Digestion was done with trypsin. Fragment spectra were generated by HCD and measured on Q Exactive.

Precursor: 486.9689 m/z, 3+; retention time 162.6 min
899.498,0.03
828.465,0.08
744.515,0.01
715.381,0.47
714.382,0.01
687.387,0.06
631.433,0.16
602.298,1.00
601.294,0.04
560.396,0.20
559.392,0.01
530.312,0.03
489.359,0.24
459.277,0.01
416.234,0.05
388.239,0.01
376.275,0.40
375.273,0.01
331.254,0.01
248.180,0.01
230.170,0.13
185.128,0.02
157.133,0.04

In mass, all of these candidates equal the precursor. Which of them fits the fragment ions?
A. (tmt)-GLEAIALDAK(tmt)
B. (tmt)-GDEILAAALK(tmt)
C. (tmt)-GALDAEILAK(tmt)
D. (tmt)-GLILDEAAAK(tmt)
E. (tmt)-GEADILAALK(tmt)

E ((tmt)-GEADILAALK(tmt)).

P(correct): 0.99
Peak annotations:
157.133	internal-LA-CO
185.128	internal-LA
230.170	whole tag
376.275	y1
388.239	a2
416.234	b2
459.277	a3
489.359	y2
560.396	y3
602.298	b4
631.433	y4
687.387	a5
715.381	b5
744.515	y5
828.465	b6
899.498	b7